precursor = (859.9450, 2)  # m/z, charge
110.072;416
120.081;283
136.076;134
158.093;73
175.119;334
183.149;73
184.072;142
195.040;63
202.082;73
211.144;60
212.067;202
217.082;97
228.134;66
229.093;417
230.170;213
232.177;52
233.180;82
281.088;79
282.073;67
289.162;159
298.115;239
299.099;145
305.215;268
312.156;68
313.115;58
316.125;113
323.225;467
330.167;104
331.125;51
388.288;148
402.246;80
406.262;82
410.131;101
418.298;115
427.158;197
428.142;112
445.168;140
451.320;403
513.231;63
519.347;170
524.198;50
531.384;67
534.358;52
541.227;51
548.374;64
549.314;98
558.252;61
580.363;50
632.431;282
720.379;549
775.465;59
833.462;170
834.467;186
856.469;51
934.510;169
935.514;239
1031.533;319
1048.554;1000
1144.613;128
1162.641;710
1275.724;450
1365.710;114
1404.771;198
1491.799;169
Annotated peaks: y1 (175.119); y2 (289.162); y3 (402.246); y4 (549.314); y6 (720.379); y7 (833.462); y8 (934.510); y9 (1048.554); b2 (229.093); b3 (316.125); b4 (445.168); b5 (558.252); y1-NH3 (158.093); y9-NH3 (1031.533); y10-NH3 (1144.613); b2-NH3 (212.067); b3-H2O (298.115); b3-NH3 (299.099); b4-H2O (427.158); b4-NH3 (428.142); b5-NH3 (541.227); internal NS-H2O (184.072); internal NS (202.082); internal SE (217.082); internal LN (228.134); internal SEL-H2O (312.156); internal NSE-H2O (313.115); internal SEL (330.167); internal NSE (331.125); imm. F (120.081)
Peptide matches:
1. NNSELLNTLGNFINR (prob. 0.99)
PTMs: none | Chemical formula: C73H119N23O25 | Mass error: +0.4 ppm | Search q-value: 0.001 | Organism: Python bivittatus | Residues the ladder does not order: G10-N11

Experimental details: The sample was prepared from Python bivittatus. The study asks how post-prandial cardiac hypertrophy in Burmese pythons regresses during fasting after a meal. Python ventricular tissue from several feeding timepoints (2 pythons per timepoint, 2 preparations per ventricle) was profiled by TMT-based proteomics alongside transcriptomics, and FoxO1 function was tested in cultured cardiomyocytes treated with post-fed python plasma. Sample details: material: heart ventricle tissue; mixed: pooled feeding timepoints (TMT multiplex). Enzyme: trypsin. Acquisition was done on Q Exactive HF-X. Processing: isotope clusters collapsed and converted to charge 1; other peaks left as measured.